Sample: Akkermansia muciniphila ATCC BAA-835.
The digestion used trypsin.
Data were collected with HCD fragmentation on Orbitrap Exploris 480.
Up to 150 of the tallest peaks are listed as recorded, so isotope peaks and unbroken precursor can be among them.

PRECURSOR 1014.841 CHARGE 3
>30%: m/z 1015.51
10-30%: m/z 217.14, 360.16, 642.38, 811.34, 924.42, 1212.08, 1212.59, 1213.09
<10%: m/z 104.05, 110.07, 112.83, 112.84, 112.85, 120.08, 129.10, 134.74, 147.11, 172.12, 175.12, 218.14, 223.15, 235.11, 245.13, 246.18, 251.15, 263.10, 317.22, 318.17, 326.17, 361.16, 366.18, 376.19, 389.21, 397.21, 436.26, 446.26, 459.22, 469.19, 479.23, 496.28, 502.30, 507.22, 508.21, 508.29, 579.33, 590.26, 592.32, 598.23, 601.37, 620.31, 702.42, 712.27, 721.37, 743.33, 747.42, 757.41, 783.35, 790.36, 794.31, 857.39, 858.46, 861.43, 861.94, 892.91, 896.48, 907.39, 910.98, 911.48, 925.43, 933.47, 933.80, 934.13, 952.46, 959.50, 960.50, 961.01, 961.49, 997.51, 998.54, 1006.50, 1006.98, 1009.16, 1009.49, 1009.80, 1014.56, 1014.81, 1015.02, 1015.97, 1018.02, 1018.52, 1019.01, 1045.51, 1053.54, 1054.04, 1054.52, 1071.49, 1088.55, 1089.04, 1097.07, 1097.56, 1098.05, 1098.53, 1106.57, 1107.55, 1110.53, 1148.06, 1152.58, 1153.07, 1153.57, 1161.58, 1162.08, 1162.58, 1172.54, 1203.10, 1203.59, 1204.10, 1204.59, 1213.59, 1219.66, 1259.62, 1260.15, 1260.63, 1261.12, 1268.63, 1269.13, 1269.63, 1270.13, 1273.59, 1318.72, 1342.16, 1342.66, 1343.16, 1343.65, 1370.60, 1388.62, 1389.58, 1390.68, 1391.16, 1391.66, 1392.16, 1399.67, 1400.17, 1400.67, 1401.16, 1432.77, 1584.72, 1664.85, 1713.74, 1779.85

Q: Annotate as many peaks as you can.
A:
immonium M 104.05
immonium H 110.07
immonium F 120.08
y1-H2O 129.10
y1 147.11
a2 217.14
a2 M+1 218.14
DF-CO internal 235.11
b2 245.13
DF internal 263.10
y3 318.17
b3 360.16
b3 M+1 361.16
IDF internal 376.19
y4 389.21
a4 479.23
y5 502.30
b4 507.22
y6 601.37
b5 620.31
y7 702.42
b6 721.37
y18(2+) 861.43
y19(2+) 910.98
y19(2+) M+1 911.48
y28(3+) 933.47
y28(3+) M+1 933.80
y28(3+) M+2 934.13
precursor-NH3(3+) 1009.16
precursor-NH3(3+) M+1 1009.49
y21(2+) 1018.02
y21(2+) M+1 1018.52
y21(2+) M+2 1019.01
y22(2+) 1053.54
y22(2+) M+1 1054.04
y23-NH3(2+) 1088.55
y23(2+) 1097.07
y23(2+) M+1 1097.56
y24-H2O(2+) 1152.58
y24-H2O(2+) M+1 1153.07
y24-H2O(2+) M+2 1153.57
y24(2+) 1161.58
y24(2+) M+1 1162.08
y24(2+) M+2 1162.58
y25-H2O(2+) 1203.10
y25-NH3(2+) 1203.59
y25-NH3(2+) M+1 1204.10
y25-NH3(2+) M+2 1204.59
y25(2+) 1212.08
y25(2+) M+1 1212.59
y25(2+) M+2 1213.09
y25(2+) M+3 1213.59
y26-H2O(2+) 1259.62
y26-NH3(2+) 1260.15
y26(2+) 1268.63
y26(2+) M+1 1269.13
y26(2+) M+2 1269.63
y26(2+) M+3 1270.13
y27(2+) 1342.16
y27(2+) M+1 1342.66
y27(2+) M+2 1343.16
y27(2+) M+3 1343.65
y28-H2O(2+) 1390.68
y28-NH3(2+) 1391.16
y28-NH3(2+) M+1 1391.66
y28-NH3(2+) M+2 1392.16
y28(2+) 1399.67
y28(2+) M+1 1400.17
y28(2+) M+2 1400.67
y28(2+) M+3 1401.16

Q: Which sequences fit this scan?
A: MIDFLTESADVVARGQGGNNAGHTVIANGK
Confidence: high, 99%
Further peaks fit a co-eluting peptide: HLDCENVIFTTDPVEAVK/2 at m/z 1015.50, with y2 246.18, b2 251.15, y3 317.22, b3 366.18, y4 446.26, b4 469.19, b5 598.23, y6 642.38, b6 712.27, y7 757.41, b7 811.34, y8 858.46, b8 924.42, y9 959.50, b9 1071.49, y10 1106.57, b10 1172.54, y11 1219.66, b11 1273.59, y12 1318.72, b12 1388.62, y13 1432.77, y16 1779.85